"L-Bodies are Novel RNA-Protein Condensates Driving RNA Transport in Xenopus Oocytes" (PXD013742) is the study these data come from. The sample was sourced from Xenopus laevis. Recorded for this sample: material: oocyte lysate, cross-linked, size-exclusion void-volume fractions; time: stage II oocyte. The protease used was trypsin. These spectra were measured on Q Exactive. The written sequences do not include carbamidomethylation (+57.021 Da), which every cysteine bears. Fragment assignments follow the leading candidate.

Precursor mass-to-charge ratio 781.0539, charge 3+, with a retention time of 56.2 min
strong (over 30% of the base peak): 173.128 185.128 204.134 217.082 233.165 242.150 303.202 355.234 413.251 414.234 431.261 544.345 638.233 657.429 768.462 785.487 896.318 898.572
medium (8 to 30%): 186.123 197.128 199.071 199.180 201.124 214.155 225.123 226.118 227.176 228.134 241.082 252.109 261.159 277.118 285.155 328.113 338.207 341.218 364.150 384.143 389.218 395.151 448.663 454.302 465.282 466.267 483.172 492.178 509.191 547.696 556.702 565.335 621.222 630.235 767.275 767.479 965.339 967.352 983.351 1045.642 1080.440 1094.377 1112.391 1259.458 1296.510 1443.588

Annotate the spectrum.
y(2) +GK at 204.134 | y(3) +V at 303.202 | y(4) +Q at 431.261 | y(5) +L at 544.345 | y(6) +L at 657.429 | y(7) +Q at 785.487 | y(8) +L at 898.572 | y(9) +F at 1045.642 | b(2) +IA at 185.128 | b(9) at 1080.440 | b(11) +SE at 1296.510 | b(12) +F at 1443.588 | y(2)-H2O at 186.123 | y(4)-H2O at 413.251 | y(4)-NH3 at 414.234 | y(7)-NH3 at 768.462 | int. QVG at 285.155 | int. LQV at 341.218 | int. LQL at 355.234 | int. SEF at 364.150 | int. FLQ at 389.218 | int. PCH at 395.151 | int. LLQV at 454.302 | int. PCHN at 509.191 | int. PCHNE at 638.233 | int. PCHNEE at 767.275

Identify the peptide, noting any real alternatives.
IAPCHNEEESEFLQLLQVGK, probability 99%